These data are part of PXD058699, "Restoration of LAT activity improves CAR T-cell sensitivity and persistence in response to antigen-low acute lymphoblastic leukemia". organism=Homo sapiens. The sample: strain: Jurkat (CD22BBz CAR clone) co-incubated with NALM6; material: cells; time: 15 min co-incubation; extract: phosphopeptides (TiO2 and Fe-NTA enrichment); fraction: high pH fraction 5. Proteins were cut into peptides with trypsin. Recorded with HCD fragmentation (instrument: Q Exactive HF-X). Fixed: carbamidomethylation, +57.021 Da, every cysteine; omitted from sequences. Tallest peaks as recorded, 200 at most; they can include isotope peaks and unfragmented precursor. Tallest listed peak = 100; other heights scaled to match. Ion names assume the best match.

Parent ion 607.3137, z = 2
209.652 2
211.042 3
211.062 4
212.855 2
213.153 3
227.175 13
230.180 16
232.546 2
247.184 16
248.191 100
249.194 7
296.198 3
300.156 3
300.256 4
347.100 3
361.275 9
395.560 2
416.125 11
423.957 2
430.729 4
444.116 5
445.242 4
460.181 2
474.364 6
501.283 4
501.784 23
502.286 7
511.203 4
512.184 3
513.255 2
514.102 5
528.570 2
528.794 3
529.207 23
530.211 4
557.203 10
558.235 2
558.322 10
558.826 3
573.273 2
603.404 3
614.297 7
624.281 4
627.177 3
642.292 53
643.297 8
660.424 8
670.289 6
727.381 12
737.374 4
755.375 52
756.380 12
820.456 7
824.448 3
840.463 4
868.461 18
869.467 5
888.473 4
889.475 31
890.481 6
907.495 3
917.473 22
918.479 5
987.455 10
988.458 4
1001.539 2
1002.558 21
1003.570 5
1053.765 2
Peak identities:
- y2, 248.191
- y3, 361.275
- y4, 474.364
- y5, 603.404
- y6, 660.424
- y7, 820.456
- y8, 987.455
- b2, 227.175
- y2-H2O, 230.180
- y8-H3PO4, 889.475
- y8-H3PO4 2+, 445.242
- y9-H3PO4, 1002.558
- y9-H3PO4 2+, 501.784
- b3-H3PO4, 296.198
- b5-H3PO4, 513.255
- b6-H3PO4, 642.292
- b7-H3PO4, 755.375
- b8-H3PO4, 868.461
- parent-H3PO4 2+, 558.322
- internal-GEL, 300.156
- internal-CGE, 347.100
- internal-S(+79.97)CGE, 514.102
- y2 13C, 249.194
- y9-H3PO4 2+ 13C, 502.286
- parent-H3PO4 2+ 13C, 558.826
- b6-H3PO4 13C, 643.297
- b7-H3PO4 13C, 756.380
- b8-H3PO4 13C, 869.467
- y8-H3PO4 13C, 890.481
- y8 13C, 988.458
- y9-H3PO4 13C, 1003.570
Proposed peptide: ILS(+79.97)CGELIPK(+4.03) 99%
Modified residues: phosphorylation on S3 and a SILAC label on K10
Molecular formula: C50H85[2H]4N12O18PS
Monoisotopic mass: 1212.6127 Da
Mass error: +0.1 ppm
Bonds covered: 7 of 9
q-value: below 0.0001
Protein: Peptidyl-prolyl cis-trans isomerase G (PPIG, Q13427)
Position in protein: 171-180
Order not fixed by the main ion series: P9-K10